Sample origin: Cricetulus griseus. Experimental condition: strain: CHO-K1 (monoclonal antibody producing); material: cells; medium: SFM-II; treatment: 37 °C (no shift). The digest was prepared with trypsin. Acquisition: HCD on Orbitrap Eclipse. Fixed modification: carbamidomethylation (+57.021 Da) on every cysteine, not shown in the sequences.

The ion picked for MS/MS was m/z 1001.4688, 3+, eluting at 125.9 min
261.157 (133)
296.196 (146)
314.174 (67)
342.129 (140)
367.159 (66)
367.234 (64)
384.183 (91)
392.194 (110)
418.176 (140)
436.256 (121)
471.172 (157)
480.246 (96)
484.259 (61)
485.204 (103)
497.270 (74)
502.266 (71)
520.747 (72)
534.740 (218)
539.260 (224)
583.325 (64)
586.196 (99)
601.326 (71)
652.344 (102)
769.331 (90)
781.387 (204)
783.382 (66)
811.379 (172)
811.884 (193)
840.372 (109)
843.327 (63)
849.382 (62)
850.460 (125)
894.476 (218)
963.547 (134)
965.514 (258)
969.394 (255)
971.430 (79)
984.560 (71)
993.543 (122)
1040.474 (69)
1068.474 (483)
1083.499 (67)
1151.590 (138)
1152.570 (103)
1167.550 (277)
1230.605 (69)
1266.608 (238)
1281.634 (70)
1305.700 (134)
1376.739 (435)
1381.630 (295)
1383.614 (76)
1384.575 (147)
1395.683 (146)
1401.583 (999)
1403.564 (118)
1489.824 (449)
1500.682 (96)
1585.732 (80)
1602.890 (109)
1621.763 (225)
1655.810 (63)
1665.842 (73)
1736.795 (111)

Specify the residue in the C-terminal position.
The residue is lysine (K).

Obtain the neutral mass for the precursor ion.
M = (m/z − 1.00728) × 3 = 3001.385 Da.

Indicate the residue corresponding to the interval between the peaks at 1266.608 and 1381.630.
The difference is 115.022, which corresponds to aspartate (D), residue mass 115.027.

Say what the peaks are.
m/z 261.157: y2
m/z 392.194: y3
m/z 539.260: y4
m/z 652.344: y5
m/z 781.387: y6
m/z 894.476: y7
m/z 965.514: y8
m/z 1151.590: y9
m/z 1395.683: y11
m/z 1621.763: y13
m/z 811.379: y13++
m/z 1736.795: y14
m/z 769.331: b7
m/z 840.372: b8
m/z 969.394: b9
m/z 485.204: b9++
m/z 1068.474: b10
m/z 534.740: b10++
m/z 1167.550: b11
m/z 1266.608: b12
m/z 1381.630: b13
m/z 1040.474: a10
m/z 342.129: int DPE
m/z 471.172: int PEDE
m/z 811.884: y13++ 13C

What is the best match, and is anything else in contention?
MTGVDHQAEVVVDPEDEWAIEIFMNK (99%)